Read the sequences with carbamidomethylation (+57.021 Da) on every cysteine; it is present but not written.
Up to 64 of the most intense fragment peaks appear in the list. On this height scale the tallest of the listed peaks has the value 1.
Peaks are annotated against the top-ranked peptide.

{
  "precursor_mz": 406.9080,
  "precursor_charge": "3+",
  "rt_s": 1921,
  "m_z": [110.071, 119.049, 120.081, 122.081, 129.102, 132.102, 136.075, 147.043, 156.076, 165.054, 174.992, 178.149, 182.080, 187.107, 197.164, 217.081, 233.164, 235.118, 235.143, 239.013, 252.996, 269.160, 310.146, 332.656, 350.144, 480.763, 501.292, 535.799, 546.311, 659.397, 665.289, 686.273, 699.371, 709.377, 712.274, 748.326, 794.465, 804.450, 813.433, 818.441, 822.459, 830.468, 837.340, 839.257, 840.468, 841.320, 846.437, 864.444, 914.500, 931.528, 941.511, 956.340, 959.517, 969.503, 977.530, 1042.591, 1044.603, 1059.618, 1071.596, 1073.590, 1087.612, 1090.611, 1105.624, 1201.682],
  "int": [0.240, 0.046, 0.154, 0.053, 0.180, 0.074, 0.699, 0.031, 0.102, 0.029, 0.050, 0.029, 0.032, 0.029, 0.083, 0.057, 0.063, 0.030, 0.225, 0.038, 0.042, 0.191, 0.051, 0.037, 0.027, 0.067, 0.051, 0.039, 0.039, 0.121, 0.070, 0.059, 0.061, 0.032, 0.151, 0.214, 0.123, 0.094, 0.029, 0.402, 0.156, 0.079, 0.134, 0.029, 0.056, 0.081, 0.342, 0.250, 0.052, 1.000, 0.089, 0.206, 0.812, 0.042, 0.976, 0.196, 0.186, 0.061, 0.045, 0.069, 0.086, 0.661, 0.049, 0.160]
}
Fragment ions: [(132.10, "y1"), (269.16, "y2"), (830.47, "y6"), (977.53, "y7"), (1090.61, "y8"), (659.40, "b5"), (1087.61, "b8"), (813.43, "y6-17"), (1073.59, "y8-17"), (535.80, "b8-17(2+)"), (1059.62, "a8"), (546.31, "internal FNRK"), (110.07, "imm H"), (120.08, "imm F"), (136.08, "imm Y")]
Call: KLFNRKYHL [0.99]
PTMs: none
Molecular formula: C58H91N17O12
Monoisotopic mass: 1217.7033 Da
Precursor mass error: -0.9 ppm
Matched intensity: 35%
Backbone bonds with an ion: 6 of 8

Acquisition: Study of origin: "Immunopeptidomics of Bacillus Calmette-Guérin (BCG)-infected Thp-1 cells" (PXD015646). No enzymatic digestion preceded the measurement of these peptides. Acquired on Orbitrap Fusion Lumos.